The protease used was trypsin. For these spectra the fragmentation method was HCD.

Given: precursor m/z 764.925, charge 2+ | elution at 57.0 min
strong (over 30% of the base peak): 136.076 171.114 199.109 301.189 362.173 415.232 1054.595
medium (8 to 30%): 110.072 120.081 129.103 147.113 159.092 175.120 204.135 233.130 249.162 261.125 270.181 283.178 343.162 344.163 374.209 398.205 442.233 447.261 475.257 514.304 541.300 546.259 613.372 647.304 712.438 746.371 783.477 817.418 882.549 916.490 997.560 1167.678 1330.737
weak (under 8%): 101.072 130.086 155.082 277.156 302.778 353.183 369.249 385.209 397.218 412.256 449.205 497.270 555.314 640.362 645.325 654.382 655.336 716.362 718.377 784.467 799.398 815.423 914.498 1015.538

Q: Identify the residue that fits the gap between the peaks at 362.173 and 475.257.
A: Subtraction gives 113.084, which matches the residue mass of leucine or isoleucine (L/I) (113.084).

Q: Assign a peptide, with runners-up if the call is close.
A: TPYLGDVAVVVNPGK
Reliability: 0.99

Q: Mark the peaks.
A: 147.113 y1; 204.135 y2; 301.189 y3; 415.232 y4; 514.304 y5; 613.372 y6; 712.438 y7; 783.477 y8; 882.549 y9; 1054.595 y11; 1167.678 y12; 1330.737 y13; 199.109 b2; 362.173 b3; 475.257 b4; 647.304 b6; 746.371 b7; 817.418 b8; 916.490 b9; 129.103 y1-H2O; 130.086 y1-NH3; 283.178 y3-H2O; 397.218 y4-H2O; 398.205 y4-NH3; 497.270 y5-NH3; 344.163 b3-H2O; 799.398 b8-H2O; 171.114 a2; 447.261 a4; 718.377 a7; 155.082 internal PG; 233.130 internal PY-CO; 249.162 internal YL-CO; 261.125 internal PY; 270.181 internal VAV; 277.156 internal YL; 343.162 internal GDVA; 369.249 internal VAVV; 374.209 internal PYL; 385.209 internal LGDV; 412.256 internal VVVN; 449.205 internal YLGD; 546.259 internal PYLGD; 645.325 internal PYLGDV; 136.076 imm(Y)

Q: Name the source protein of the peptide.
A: Dihydropyrimidinase-related protein 5 (Dpysl5, Q9JHU0, Rattus norvegicus), residues 490 to 504.